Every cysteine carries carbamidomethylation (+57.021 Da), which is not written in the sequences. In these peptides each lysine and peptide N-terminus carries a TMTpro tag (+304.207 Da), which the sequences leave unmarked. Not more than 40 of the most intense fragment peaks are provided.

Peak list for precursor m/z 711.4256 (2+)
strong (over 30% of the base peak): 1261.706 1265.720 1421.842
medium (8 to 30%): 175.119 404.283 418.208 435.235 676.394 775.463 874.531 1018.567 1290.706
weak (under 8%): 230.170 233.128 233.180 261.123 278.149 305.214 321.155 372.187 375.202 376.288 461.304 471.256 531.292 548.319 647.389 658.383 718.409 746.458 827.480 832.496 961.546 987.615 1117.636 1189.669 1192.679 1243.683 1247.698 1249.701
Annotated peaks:
precursor: 1421.842
b5: 775.463
y9: 1018.567
b6: 874.531
y3: 435.235
y1: 175.119
b4: 676.394
y3-NH3: 418.208
b1: 404.283
b7: 987.615
a1: 376.288
whole tag: 305.214
y5: 647.389
y6: 746.458
y2-NH3: 321.155
GSQV internal: 372.187
b4-H2O: 658.383
y8: 961.546
b2: 461.304
y4-NH3: 531.292
Ranked matches:
#1 VGSQVVIPYR (prob. 99%)
Molecular formula: C59[13C]7H109N15[15N]2O17; Calculated mass: 1420.8363 Da; Bond coverage: 7 of 9; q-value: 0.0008; Order not fixed by the main ion series: S3-Q4, P8-Y9

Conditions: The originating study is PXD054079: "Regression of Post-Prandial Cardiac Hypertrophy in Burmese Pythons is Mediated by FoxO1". Organism(s): Python bivittatus. Recorded for this sample: material: heart ventricle tissue; mixed: pooled feeding timepoints (TMT multiplex). The digestion used trypsin. Measured on Q Exactive HF-X. Peaks come from MaxQuant's processed lists, in which most multiply charged fragments are given as 1+.